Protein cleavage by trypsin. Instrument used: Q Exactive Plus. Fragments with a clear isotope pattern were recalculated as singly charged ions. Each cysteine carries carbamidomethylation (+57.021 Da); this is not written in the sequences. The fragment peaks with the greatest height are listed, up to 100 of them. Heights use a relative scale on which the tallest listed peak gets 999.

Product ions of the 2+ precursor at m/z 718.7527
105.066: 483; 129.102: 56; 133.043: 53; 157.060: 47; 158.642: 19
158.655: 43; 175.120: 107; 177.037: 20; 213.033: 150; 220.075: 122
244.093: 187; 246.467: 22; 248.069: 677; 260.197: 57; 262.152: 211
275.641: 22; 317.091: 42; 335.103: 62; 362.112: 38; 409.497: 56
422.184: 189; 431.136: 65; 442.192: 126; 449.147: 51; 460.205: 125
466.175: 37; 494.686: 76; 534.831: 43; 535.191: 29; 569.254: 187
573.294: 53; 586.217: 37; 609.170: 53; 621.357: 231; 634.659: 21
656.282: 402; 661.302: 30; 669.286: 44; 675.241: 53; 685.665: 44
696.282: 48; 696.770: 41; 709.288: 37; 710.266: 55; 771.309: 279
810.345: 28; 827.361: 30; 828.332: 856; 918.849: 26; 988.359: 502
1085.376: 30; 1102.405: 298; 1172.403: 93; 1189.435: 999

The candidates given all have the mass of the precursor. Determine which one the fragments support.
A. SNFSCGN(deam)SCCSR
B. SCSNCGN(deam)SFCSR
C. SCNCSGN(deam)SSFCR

B = SCSNCGN(deam)SFCSR.

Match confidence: very high
Fragment assignments: 133.043 [C(cam) immonium] | 175.120 [y_1] | 220.075 [a_2] | 248.069 [b_2] | 262.152 [y_2] | 317.091 [b_3-H2O] | 335.103 [b_3] | 362.112 [internal CSN] | 422.184 [y_3] | 431.136 [b_4-H2O] | 449.147 [b_4] | 494.686 [y_8++] | 569.254 [y_4] | 586.217 [y_10-H2O++] | 609.170 [b_5] | 656.282 [y_5] | 675.241 [y_11++] | 771.309 [y_6] | 828.332 [y_7] | 988.359 [y_8] | 1085.376 [y_9-NH3] | 1102.405 [y_9] | 1172.403 [y_10-NH3] | 1189.435 [y_10]